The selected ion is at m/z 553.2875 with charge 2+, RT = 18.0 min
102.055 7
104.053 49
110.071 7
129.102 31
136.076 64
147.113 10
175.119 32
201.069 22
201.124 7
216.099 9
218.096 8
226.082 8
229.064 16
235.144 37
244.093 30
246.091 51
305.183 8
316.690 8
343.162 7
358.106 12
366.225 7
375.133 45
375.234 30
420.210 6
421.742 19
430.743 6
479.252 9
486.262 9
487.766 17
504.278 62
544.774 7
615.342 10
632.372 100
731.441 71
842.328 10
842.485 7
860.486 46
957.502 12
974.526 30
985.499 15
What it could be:
#1 MNEVKESLR 99%
Mods: none
Calculated mass: 1104.5597 Da
Share of listed intensity explained: 77%
Residues whose order the peaks leave open: S7-L8
Fragment annotation:
- 102.055: Imm-E
- 104.053: Imm-M
- 175.119: y1
- 201.124: SL internal
- 216.099: NE-28 internal
- 218.096: a2
- 226.082: NE-18 internal
- 229.064: b2-17
- 244.093: NE internal
- 246.091: b2
- 316.690: y5(2+)
- 343.162: NEV internal
- 358.106: b3-17
- 366.225: y6(2+)
- 375.133: b3
- 375.234: y3
- 421.742: y7-18(2+)
- 430.743: y7(2+)
- 479.252: y8-17(2+)
- 486.262: y4-18
- 487.766: y8(2+)
- 504.278: y4
- 544.774: parent-17(2+)
- 615.342: y5-17
- 632.372: y5
- 731.441: y6
- 860.486: y7
- 957.502: y8-17
- 974.526: y8

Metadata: The sample: run type: standard. The data were collected using HCD fragmentation. The peptides are synthetic standards.